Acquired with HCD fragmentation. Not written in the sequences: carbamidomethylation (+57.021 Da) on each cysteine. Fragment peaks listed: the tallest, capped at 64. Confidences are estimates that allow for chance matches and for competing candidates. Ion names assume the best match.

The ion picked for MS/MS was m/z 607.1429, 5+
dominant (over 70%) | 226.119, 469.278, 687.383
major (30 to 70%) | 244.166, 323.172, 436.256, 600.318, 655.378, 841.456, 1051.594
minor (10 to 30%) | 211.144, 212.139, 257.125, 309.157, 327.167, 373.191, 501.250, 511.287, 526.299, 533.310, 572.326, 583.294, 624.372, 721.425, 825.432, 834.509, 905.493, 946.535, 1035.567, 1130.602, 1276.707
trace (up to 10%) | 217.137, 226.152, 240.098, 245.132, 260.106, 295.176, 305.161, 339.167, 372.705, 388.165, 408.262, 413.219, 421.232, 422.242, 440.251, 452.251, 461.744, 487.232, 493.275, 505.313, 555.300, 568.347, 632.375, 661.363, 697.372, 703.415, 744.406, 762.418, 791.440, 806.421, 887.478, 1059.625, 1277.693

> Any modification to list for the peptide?
Modifications to report: none.

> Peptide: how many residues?
The peptide has 27 residues.

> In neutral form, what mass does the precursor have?
Take the m/z, subtract 1.00728, multiply what remains by 5, and you get 3030.678 Da.

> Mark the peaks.
211.144: int(PI) | 217.137: a2 | 226.119: int(PQ) | 244.166: y2 | 245.132: b2 | 257.125: int(QQ) | 260.106: int(MQ) | 309.157: int(PQT-H2O) | 323.172: int(PQP) | 327.167: int(PQT) | 373.191: b3 | 388.165: int(MQQ) | 421.232: y7++ | 422.242: int(VPQP) | 436.256: int(PQPI) | 440.251: int(IPQT) | 452.251: y4-NH3 | 469.278: y4 | 487.232: int(MQQV) | 501.250: b4 | 511.287: int(PQTLA) | 526.299: y9++ | 533.310: int(PQPIP) | 568.347: y5 | 572.326: a5 | 583.294: b5-NH3 | 600.318: b5 | 624.372: int(PQTLAL) | 655.378: y6 | 661.363: int(PQPIPQ) | 687.383: y12++ | 697.372: b6 | 825.432: b7 | 841.456: y7 | 1035.567: b9 | 1051.594: y9 | 1276.707: y11

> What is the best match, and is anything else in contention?
LMQQVPQPIPQTLALPPQPLWSVPQPK
Estimated confidence: 99%
Close rivals: none in contention

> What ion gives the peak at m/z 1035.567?
m/z 1035.567 is labelled b9, which refers to the first 9 residues (LMQQVPQPI), charge 1+.